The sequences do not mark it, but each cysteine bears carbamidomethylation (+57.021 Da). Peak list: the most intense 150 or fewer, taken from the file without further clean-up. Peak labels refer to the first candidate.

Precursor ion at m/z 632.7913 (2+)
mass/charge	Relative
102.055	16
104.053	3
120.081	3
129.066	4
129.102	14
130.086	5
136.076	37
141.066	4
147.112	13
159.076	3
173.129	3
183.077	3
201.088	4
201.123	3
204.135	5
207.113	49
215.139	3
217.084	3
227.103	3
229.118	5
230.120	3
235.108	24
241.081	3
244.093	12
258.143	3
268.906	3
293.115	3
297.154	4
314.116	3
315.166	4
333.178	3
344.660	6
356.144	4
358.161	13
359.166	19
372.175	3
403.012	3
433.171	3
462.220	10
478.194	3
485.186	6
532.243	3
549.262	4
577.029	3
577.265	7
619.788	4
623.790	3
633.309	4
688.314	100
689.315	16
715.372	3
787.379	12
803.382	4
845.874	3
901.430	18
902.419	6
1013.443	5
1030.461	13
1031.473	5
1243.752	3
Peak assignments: 102.055 is imm(E), 129.102 is y1-H2O, 130.086 is y1-NH3, 136.076 is imm(Y), 147.112 is y1, 204.135 is y2, 207.113 is a2, 227.103 is internal PE, 235.108 is b2, 244.093 is internal EN, 293.115 is internal YE, 315.166 is y3-H2O, 333.178 is y3, 344.660 is y6++, 356.144 is internal PEE, 462.220 is y4, 478.194 is b4, 485.186 is internal PEEE, 577.265 is b5, 623.790 is precursor-H2O++, 688.314 is y6, 689.315 is y6 13C, 787.379 is y7, 901.430 is y8, 1013.443 is y9-NH3, 1030.461 is y9, 1031.473 is y9 13C
Ranking:
* AYENVPEEEGK, probability 99%
Modified residues: none
Precursor mass error: +4.8 ppm
Share of listed intensity explained: 74%
Bonds covered: 8 of 10
Species: Homo sapiens
Neutral mass: 1263.568 Da
Residues whose order the peaks leave open: A1-Y2, P6-E7

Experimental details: Material from Homo sapiens was analysed. Conditions of this sample: material: colorectal tissue, microdissected cells (FFPE); clinical group: cancer. Fragmentation mode: HCD.